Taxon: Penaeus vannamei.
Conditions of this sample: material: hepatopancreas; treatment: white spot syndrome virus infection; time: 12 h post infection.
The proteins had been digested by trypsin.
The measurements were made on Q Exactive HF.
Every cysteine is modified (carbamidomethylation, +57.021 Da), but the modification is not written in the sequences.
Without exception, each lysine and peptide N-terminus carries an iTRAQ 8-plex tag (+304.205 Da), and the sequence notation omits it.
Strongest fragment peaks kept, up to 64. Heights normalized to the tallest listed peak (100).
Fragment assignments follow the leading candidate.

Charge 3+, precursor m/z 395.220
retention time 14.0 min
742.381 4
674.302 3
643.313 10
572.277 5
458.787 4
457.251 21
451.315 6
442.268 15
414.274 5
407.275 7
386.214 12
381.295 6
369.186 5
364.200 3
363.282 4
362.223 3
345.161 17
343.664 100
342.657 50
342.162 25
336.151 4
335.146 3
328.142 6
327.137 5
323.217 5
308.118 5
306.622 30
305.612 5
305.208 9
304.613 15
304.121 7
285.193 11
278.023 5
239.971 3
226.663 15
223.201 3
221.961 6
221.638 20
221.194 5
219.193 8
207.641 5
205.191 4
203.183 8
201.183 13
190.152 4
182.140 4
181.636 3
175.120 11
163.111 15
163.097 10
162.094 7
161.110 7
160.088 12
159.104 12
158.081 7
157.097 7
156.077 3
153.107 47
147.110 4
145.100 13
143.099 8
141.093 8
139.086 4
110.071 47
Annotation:
110.07: imm. H
457.25: y(4)
221.64: b(1)^2
442.27: b(1)
386.21: y(3)
175.12: y(1)
643.31: y(6)
414.27: a(1)
572.28: y(5)
369.19: y(3)-NH3
742.38: y(7)
364.20: b(4)^2
Possible identities:
1. HVADAPNR - almost certain, 99%
Calculated mass: 1182.6412 Da
Share of listed intensity explained: 21%
Protein match: VWFA domain-containing protein (C7M84_015309, A0A423SR00)
Observed mass: 1182.638 Da